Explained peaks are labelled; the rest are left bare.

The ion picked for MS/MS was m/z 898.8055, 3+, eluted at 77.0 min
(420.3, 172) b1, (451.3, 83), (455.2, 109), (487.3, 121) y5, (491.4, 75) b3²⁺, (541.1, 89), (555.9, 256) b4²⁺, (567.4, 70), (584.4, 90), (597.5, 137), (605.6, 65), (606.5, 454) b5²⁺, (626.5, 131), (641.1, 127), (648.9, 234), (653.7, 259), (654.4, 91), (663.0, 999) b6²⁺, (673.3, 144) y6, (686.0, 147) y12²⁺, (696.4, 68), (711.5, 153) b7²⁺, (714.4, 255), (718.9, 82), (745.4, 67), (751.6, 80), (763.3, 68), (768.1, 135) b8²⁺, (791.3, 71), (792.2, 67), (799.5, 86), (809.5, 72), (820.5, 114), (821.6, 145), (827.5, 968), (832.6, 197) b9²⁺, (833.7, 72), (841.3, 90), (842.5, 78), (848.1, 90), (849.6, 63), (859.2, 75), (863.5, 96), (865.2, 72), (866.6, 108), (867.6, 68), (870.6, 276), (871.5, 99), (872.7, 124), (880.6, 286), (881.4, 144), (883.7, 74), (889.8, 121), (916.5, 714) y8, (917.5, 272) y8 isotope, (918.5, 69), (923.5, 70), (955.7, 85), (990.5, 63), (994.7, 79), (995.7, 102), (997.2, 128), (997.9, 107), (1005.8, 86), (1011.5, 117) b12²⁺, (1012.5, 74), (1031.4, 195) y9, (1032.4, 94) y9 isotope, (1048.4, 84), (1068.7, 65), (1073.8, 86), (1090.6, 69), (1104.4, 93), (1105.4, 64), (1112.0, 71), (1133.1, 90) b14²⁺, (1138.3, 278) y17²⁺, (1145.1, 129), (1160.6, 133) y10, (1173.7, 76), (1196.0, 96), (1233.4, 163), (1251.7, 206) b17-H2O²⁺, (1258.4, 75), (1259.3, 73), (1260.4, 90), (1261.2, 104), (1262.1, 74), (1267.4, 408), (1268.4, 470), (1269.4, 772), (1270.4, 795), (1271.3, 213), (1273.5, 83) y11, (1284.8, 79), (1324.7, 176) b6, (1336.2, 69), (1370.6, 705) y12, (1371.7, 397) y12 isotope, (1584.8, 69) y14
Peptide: (tmtpro)-DK(tmtpro)EETLPLEDGWWGPGTR
Assignment confidence: high, 99%
Molecular formula: C109[13C]14H186N26[15N]4O37
Calculated mass: 2693.3946 Da
Bonds covered: 12 of 17
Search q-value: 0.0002
From protein: Epoxide hydrolase 1 (EPHX1, P07099)
Neutral mass: 2693.395 Da
Residues whose order the peaks leave open: K2-E3, G11-W12, P15-R18

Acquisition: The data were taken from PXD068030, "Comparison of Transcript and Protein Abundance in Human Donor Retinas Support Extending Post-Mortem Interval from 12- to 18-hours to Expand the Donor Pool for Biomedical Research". The sample was obtained from Homo sapiens. Recorded for this sample: material: retina (macular punch inferior to fovea); mixed in multiplex: post-mortem interval 12 h and 18 h, 7 donors; fraction: high pH fraction 24% acetonitrile. The protease used was trypsin. Mass spectrometer: Orbitrap Eclipse. Fragmentation method: CID. Expect fragment mass errors of up to 0.5 m/z.